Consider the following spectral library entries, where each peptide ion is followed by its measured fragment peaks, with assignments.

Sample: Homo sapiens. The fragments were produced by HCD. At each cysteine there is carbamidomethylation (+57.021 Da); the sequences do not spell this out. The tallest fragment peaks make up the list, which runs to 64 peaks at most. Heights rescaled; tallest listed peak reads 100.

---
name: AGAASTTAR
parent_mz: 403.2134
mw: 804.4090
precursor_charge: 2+
peak_mz: [111.117, 115.087, 129.057, 129.066, 143.082, 155.082, 157.110, 159.077, 175.120, 200.104, 212.104, 225.043, 226.119, 239.095, 243.146, 246.158, 250.136, 256.004, 259.141, 264.373, 268.015, 269.125, 271.141, 274.015, 284.010, 285.654, 294.661, 295.104, 299.064, 311.014, 313.026, 321.173, 330.179, 347.205, 358.689, 384.923, 394.701, 448.253, 499.264, 517.280, 518.262, 535.286, 570.083, 588.313, 589.309, 606.322, 659.349, 677.358, 734.382]
rel_int: [1, 6, 2, 33, 9, 24, 1, 1, 8, 43, 1, 2, 3, 2, 13, 3, 7, 2, 2, 1, 3, 1, 6, 2, 20, 2, 2, 3, 2, 2, 3, 1, 5, 12, 3, 2, 2, 27, 9, 3, 2, 100, 2, 7, 2, 71, 2, 23, 24]
label: [null, "internal AA-CO", null, "b2+", "internal AA", null, "y1-H2O+", "internal AS", "y1+", "b3+", null, null, null, null, "a4+", "y2+", null, null, "y5-H2O++", null, null, null, "b4+", null, null, null, "y6-H2O++", null, null, null, null, null, "y3-NH3+", "y3+", "y8-H2O++", null, "precursor-NH3++", "y4+", null, "y5-H2O+", "y5-NH3+", "y5+", null, "y6-H2O+", null, "y6+", "y7-H2O+", "y7+", "y8+"]
Chance of being right: 99%

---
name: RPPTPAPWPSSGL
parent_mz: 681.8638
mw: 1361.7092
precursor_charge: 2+
peak_mz: [120.081, 129.103, 130.066, 132.102, 136.076, 143.118, 145.061, 149.045, 157.098, 167.082, 185.093, 186.090, 189.124, 221.085, 225.044, 230.150, 231.098, 233.130, 239.096, 249.124, 254.114, 254.161, 256.147, 258.146, 261.126, 262.142, 272.125, 276.156, 277.119, 284.140, 295.106, 311.136, 329.148, 363.189, 373.174, 376.151, 414.236, 424.220, 442.231, 452.263, 460.242, 592.359, 620.352, 646.318, 653.385, 717.404, 743.375, 875.491, 885.474, 903.486, 911.462, 1069.561, 1087.574, 1174.608, 1223.513, 1231.648, 1386.564]
rel_int: [5, 4, 1, 5, 4, 2, 4, 1, 2, 3, 7, 1, 5, 2, 1, 2, 56, 3, 1, 5, 6, 2, 1, 4, 1, 3, 5, 9, 7, 9, 1, 3, 3, 3, 1, 21, 1, 4, 7, 10, 94, 1, 30, 1, 4, 3, 9, 17, 1, 100, 5, 1, 8, 4, 1, 1, 1]
label: [null, null, null, "y1+", null, null, "internal SG", null, "internal PS-CO", "internal PS-H2O", "internal PS", null, "y2+", null, null, null, null, null, null, null, "internal PSS-H2O", "b2+", "internal PW-CO", "y3-H2O+", null, null, "internal PSS", "y3+", null, "internal PW", null, null, "internal PSSG", "y4+", null, null, null, null, "y5-H2O+", "b4+", "y5+", "a6+", "b6+", "y6+", null, "b7+", "y7+", "a8+", "b8-H2O+", "b8+", "y9+", "b10-H2O+", "b10+", "b11+", null, null, null]
Chance of being right: 99%

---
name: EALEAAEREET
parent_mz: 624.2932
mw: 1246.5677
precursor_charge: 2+
peak_mz: [120.066, 155.082, 157.134, 167.057, 173.093, 183.077, 185.128, 200.140, 201.088, 215.141, 225.044, 231.097, 239.095, 243.134, 268.165, 284.010, 295.104, 296.162, 299.062, 312.119, 313.115, 314.172, 369.125, 385.207, 401.166, 425.203, 429.058, 443.213, 467.714, 496.242, 507.974, 509.718, 510.226, 514.253, 516.242, 534.253, 606.198, 615.280, 645.284, 658.319, 663.296, 670.024, 672.327, 686.312, 716.321, 734.334, 743.370, 787.360, 797.349, 805.370, 815.358, 870.428, 916.406, 928.430, 934.415, 981.454, 999.478, 1000.481, 1018.432, 1047.498, 1110.531, 1111.506, 1118.532, 1128.521]
rel_int: [8, 8, 2, 2, 22, 18, 2, 7, 47, 10, 6, 5, 11, 31, 9, 6, 6, 22, 2, 2, 2, 21, 2, 3, 2, 11, 2, 5, 2, 3, 3, 3, 2, 2, 2, 14, 9, 8, 3, 2, 27, 2, 2, 12, 3, 67, 5, 10, 2, 100, 6, 3, 18, 2, 72, 2, 2, 3, 3, 25, 2, 2, 2, 3]
label: ["y1+", null, "internal AL-CO", null, "a2+", "b2-H2O+", "internal AL", null, "b2+", "internal LE-CO", null, "y2-H2O+", null, "internal LE", null, null, null, "b3-H2O+", null, null, null, "b3+", null, "internal ALEA", "internal EAAE", "b4-H2O+", null, "b4+", "y8++", "b5-H2O+", null, null, null, "b5+", "y4-H2O+", "y4+", null, null, "y5-H2O+", null, "y5+", null, null, null, "y6-H2O+", "y6+", null, "y7-H2O+", null, "y7+", null, "b8+", "y8-H2O+", null, "y8+", null, "b9+", null, null, "y9+", null, null, "y10+", "b10+"]
Chance of being right: 99%

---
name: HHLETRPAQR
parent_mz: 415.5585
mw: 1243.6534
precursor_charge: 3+
peak_mz: [110.071, 112.087, 119.085, 120.080, 129.102, 130.086, 136.075, 138.066, 147.113, 157.108, 158.092, 175.119, 195.087, 199.108, 202.109, 204.134, 213.087, 215.139, 223.155, 227.102, 236.137, 237.135, 240.135, 241.130, 243.134, 244.165, 247.130, 251.150, 258.098, 272.172, 275.125, 304.163, 318.179, 326.967, 330.491, 338.184, 344.978, 362.185, 364.711, 369.871, 374.217, 380.194, 403.883, 406.233, 429.232, 453.258, 454.246, 471.267, 485.746, 485.781, 500.287, 545.801, 554.270, 554.314, 555.262, 557.314, 571.367, 584.327, 620.324, 711.405, 797.452, 840.459, 933.519, 953.550]
rel_int: [95, 7, 4, 5, 29, 10, 6, 5, 10, 5, 7, 43, 7, 5, 11, 4, 4, 8, 20, 5, 7, 4, 5, 5, 4, 10, 11, 19, 22, 18, 24, 5, 4, 5, 4, 5, 7, 6, 53, 23, 4, 6, 6, 4, 17, 4, 5, 35, 8, 84, 5, 14, 14, 100, 7, 9, 5, 7, 4, 9, 5, 10, 4, 4]
label: ["immonium H", "immonium R-NH3", null, null, null, null, null, "b2++", null, "y1-H2O+", "y1-NH3+", "y1+", null, null, null, null, null, "internal LE-CO", "internal HL-CO", null, "y4++", null, null, null, "internal LE", null, "a2+", "internal HL", null, null, "b2+", null, null, null, null, null, null, "internal HLE-H2O", "y6++", "y9+++", "y3+", "internal HLE", null, null, "y7++", "y4-H2O+", null, "y4+", null, null, null, null, null, null, null, null, null, null, null, null, null, null, null, null]
Chance of being right: 99%

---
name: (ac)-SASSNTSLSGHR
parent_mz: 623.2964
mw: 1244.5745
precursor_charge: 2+
peak_mz: [115.943, 153.878, 162.591, 175.119, 183.077, 200.095, 201.088, 212.956, 221.084, 239.096, 255.381, 260.125, 270.110, 288.122, 295.104, 299.063, 357.141, 369.122, 369.201, 410.846, 428.854, 446.866, 456.234, 523.260, 569.318, 572.236, 586.834, 590.242, 656.351, 739.949, 757.397, 871.437, 942.450, 958.473, 970.216]
rel_int: [5, 6, 8, 21, 64, 7, 10, 7, 22, 12, 8, 16, 21, 20, 22, 12, 34, 12, 22, 16, 42, 35, 100, 14, 41, 9, 12, 22, 70, 10, 44, 39, 17, 44, 12]
label: [null, null, null, "y1+", "b2-H2O+", null, "b2+", null, null, null, null, "a3+", "b3-H2O+", "b3+", null, null, "b4-H2O+", null, "y3+", null, null, null, "y4+", "y10++", "y5+", "b6-H2O+", null, "b6+", "y6+", null, "y7+", "y8+", null, "y9+", null]
Chance of being right: 99%